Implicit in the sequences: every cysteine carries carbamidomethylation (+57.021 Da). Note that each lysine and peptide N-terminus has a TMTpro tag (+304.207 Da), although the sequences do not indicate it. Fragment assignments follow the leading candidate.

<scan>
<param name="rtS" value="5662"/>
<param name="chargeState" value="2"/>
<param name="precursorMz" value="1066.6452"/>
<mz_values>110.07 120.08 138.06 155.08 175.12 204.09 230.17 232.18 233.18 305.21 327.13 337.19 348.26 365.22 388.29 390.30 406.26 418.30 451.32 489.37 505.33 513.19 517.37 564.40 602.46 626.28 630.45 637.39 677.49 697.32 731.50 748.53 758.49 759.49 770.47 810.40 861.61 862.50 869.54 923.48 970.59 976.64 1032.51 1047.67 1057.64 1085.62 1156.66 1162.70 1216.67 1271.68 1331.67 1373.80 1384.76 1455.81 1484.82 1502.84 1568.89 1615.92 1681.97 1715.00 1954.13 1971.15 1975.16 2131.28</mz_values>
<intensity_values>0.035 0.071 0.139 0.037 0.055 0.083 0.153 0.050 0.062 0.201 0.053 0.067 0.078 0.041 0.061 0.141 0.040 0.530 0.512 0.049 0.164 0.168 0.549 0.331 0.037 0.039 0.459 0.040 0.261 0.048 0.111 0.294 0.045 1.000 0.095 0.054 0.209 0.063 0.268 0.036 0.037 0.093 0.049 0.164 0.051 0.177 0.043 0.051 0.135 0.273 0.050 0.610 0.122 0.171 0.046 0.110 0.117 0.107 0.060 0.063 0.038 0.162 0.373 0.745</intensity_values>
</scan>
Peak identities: [(451.32, "y1 +K"), (564.40, "y2 +L"), (677.49, "y3 +L"), (748.53, "y4 +A"), (861.61, "y5 +I"), (976.64, "y6 +D"), (1047.67, "y7 +A"), (1162.70, "y8 +D"), (1373.80, "y10 +PN"), (1502.84, "y11 +E"), (1615.92, "y12 +L"), (1715.00, "y13 +V"), (418.30, "b1 +L"), (517.37, "b2 +V"), (630.45, "b3 +L"), (759.49, "b4 +E"), (970.59, "b6 +PN"), (1085.62, "b7 +D"), (1156.66, "b8 +A"), (1271.68, "b9 +D"), (1384.76, "b10 +I"), (1455.81, "b11 +A"), (1568.89, "b12 +L"), (1681.97, "b13 +L"), (731.50, "y4-NH3"), (1484.82, "y11-H2O"), (390.30, "a1"), (489.37, "a2"), (602.46, "a3"), (1057.64, "precursor-H2O^2"), (327.13, "internal PND"), (513.19, "internal PNDAD"), (626.28, "internal PNDADI"), (305.21, "intact tag")]
Top hit: LVLEPNDADIALLK
Confidence in the match: firm
Next best: -
Modified residues: only the fixed ones
Formula: C85[13C]14H168N18[15N]4O28
Explained intensity: 68%
Cleavages seen: 12 of 13
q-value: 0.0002
Protein: Plasminogen (Plg, Q01177)

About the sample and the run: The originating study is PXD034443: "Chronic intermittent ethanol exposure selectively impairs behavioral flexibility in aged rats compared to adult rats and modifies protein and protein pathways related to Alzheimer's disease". Organism of origin: Rattus norvegicus. Conditions of this sample: material: hippocampus; time: aged (70 weeks old at start); tmt mix: ethanol gavage and water gavage rats; fraction: 4. Cleaved with trypsin. The instrument in this experiment was Q Exactive HF.